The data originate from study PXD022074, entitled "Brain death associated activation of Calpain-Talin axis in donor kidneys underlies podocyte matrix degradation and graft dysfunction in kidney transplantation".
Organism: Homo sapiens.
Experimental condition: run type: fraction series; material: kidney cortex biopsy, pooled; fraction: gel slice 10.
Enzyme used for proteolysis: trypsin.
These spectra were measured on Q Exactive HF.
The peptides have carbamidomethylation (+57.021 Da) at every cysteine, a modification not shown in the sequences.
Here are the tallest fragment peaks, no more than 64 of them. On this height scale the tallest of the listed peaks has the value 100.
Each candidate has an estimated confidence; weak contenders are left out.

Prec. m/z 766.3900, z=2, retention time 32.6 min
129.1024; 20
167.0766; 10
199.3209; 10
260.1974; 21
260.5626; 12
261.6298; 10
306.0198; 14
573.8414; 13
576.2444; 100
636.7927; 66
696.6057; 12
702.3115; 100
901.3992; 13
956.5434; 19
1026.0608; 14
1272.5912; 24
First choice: [Delta:H(2)C(2)]-RYDDPEVQKDIK (confidence 30%)
Peaks accounted for:
129.1024; 20 <y1-18>
167.0766; 10 <unassigned>
199.3209; 10 <unassigned>
260.1974; 21 <y2>
260.5626; 12 <unassigned>
261.6298; 10 <unassigned>
306.0198; 14 <unassigned>
573.8414; 13 <unassigned>
576.2444; 100 <b4>
636.7927; 66 <b10^2+>
696.6057; 12 <unassigned>
702.3115; 100 <unassigned>
901.3992; 13 <b7>
956.5434; 19 <y8>
1026.0608; 14 <unassigned>
1272.5912; 24 <b10>